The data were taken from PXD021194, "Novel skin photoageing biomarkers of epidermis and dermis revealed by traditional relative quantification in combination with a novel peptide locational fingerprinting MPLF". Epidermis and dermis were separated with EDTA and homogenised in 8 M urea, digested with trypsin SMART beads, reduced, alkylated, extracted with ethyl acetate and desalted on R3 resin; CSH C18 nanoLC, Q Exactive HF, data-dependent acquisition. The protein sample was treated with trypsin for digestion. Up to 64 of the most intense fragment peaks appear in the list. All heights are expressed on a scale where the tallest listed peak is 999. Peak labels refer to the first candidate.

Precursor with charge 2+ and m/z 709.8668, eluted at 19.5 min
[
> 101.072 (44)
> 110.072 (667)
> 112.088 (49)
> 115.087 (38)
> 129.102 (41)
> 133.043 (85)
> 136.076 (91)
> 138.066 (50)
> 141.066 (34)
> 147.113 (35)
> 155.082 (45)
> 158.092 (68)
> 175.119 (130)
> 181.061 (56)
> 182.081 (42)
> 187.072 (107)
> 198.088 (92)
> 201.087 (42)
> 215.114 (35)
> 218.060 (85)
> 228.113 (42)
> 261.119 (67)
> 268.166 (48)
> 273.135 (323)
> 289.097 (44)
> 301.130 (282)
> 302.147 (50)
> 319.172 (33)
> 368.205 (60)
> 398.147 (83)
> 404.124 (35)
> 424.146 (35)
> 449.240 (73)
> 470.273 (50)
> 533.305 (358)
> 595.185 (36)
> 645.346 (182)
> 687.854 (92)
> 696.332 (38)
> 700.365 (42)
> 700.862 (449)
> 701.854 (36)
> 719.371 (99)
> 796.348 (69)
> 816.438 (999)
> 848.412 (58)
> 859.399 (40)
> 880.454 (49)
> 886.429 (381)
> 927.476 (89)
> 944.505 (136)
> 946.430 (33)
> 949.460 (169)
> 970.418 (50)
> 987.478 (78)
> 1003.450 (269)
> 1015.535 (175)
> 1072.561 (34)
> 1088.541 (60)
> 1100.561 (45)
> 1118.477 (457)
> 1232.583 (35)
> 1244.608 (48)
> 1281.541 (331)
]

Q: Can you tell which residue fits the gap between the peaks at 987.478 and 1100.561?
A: Gap of 113.083 observed, consistent with residue mass 113.084 for leucine or isoleucine (L/I).

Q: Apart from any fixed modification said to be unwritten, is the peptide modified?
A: No, none to report.

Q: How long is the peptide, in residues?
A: A total of 13 residues.

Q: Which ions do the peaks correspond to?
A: 112.088 is Imm-R-17, 158.092 is y_1-17, 175.119 is y_1, 201.087 is b_2, 215.114 is y_2-17, 302.147 is y_3-17, 319.172 is y_3, 470.273 is b_4, 533.305 is y_5, 645.346 is y_12(2+), 700.365 is b_6, 700.862 is prec-18(2+), 719.371 is y_7, 848.412 is y_8, 886.429 is b_8, 949.460 is y_9, 987.478 is b_9, 1072.561 is a_10, 1088.541 is y_10-17, 1100.561 is b_10, 1244.608 is b_12

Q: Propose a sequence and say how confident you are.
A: EALRTEADTISGR
Certainty: very high, 99%
Apparently also in the isolation window: HYDGSYSTFGER (2+), giving 301.130 is b_2, 696.332 is y_6, 859.399 is y_7, 946.430 is y_8, 1003.450 is y_9, 1118.477 is y_10, 1281.541 is y_11